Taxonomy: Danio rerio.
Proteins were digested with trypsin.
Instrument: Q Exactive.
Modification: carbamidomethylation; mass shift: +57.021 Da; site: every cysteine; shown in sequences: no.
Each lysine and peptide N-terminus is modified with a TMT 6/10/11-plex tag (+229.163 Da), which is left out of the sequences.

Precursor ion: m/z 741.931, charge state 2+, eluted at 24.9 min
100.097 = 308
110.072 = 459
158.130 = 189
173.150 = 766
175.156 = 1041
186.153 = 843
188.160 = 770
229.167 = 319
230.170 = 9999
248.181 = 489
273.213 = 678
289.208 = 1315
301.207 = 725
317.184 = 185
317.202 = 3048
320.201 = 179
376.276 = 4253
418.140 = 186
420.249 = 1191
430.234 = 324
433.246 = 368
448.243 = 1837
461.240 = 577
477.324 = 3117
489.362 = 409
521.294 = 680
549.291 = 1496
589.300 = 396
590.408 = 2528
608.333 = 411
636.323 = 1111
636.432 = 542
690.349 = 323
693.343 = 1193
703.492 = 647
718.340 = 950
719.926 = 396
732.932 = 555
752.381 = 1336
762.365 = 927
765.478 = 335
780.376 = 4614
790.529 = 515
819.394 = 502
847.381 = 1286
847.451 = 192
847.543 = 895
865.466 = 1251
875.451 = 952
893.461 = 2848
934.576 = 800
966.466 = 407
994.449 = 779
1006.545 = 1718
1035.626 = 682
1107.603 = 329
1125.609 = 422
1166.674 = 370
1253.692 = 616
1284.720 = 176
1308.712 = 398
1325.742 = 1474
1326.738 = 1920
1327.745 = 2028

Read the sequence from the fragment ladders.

The 2+ precursor ion, m/z 741.931, has neutral mass 1481.847 Da.

Reading from the C-terminal end, the y series starts at water plus a proton (19.018):
y1 376.276: +357.258 = K(+229.16)
y2 477.324: +101.048 = T
y3 590.408: +113.084 = L/I
y4 703.492: +113.084 = L/I
y5 790.529: +87.037 = S
y6 847.543: +57.014 = G
y7 934.576: +87.033 = S
y8 1035.626: +101.050 = T
y9 1166.674: +131.048 = M
MH+ - last y ion: 316.18 = S with the terminal +229.16

Stepping through the b ions from the N-terminus, beginning from a proton (1.007):
b1 317.202: +316.195 = S with the terminal +229.16
b2 448.243: +131.041 = M
b3 549.291: +101.048 = T
b4 636.323: +87.032 = S
b5 693.343: +57.020 = G
b6 780.376: +87.033 = S
b7 893.461: +113.085 = L/I
b8 1006.545: +113.084 = L/I
b9 1107.603: +101.058 = T
Between the last b ion and the whole peptide (MH+ - H2O): 357.24 = K(+229.16)

Calculated mass 1481.853 Da; matched peptide SMTSGSIITK. The masses do not tell L from I, so that choice is not read from the ladders.

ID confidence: very strong
Ions assigned:
- tag ion, 230.170
- a1, 289.208
- b1, 317.202
- y1, 376.276
- a2, 420.249
- b2-H2O, 430.234
- b2, 448.243
- y2, 477.324
- a3, 521.294
- b3, 549.291
- y3, 590.408
- b4, 636.323
- b5, 693.343
- y4, 703.492
- p-H2O++, 732.932
- a6, 752.381
- b6-H2O, 762.365
- b6, 780.376
- y5, 790.529
- y6, 847.543
- a7, 865.466
- b7-H2O, 875.451
- b7, 893.461
- y7, 934.576
- b8, 1006.545
- y8, 1035.626
- b9, 1107.603
- y9, 1166.674
Likely also present: ACQEEFIK [z=2] - b2 461.240, y2 489.362, b3 589.300, y3 636.432, b4 718.340, b5 847.381, b6 994.449